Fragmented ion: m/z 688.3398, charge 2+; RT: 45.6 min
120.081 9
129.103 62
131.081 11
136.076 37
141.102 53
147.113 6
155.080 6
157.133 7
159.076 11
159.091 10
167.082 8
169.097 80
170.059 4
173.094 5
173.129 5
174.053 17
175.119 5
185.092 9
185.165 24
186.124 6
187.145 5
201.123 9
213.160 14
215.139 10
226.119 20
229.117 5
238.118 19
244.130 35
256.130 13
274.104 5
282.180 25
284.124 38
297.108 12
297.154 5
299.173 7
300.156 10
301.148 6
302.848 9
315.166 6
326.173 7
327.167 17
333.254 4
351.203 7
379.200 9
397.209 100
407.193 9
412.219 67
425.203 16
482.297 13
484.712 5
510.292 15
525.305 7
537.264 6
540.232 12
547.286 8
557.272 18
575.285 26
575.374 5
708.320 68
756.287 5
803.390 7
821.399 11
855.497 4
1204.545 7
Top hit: ASPALDIPADKYD
Assignment confidence: very high
Modifications: none
Chemical formula: C61H94N14O22
Bonds covered: 8 of 12
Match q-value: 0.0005
Observed mass: 1374.665 Da
Termini: one end was not made by the enzyme
Residues whose order the peaks leave open: A1-S2, L5-D6, P8-A9, Y12-D13
Peaks accounted for: [(297.108, "y2"), (425.203, "y3"), (540.232, "y4"), (708.320, "y6"), (821.399, "y7"), (159.076, "b2"), (256.130, "b3"), (327.167, "b4"), (407.193, "y3-18"), (803.390, "y7-18"), (238.118, "b3-18"), (537.264, "b6-18"), (131.081, "a2"), (299.173, "a4"), (282.180, "int. PAL"), (284.124, "int. PAD"), (300.156, "int. ALD"), (315.166, "int. ADK"), (326.173, "int. DIP"), (397.209, "int. PALD"), (412.219, "int. PADK"), (510.292, "int. PALDI"), (575.285, "int. PADKY"), (136.076, "Imm-Y")]

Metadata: Sample conditions: material: conidial surface peptides (trypsin shaving); medium: potato dextrose agar. Proteolysis was carried out with trypsin. Instrument used: Q Exactive HF.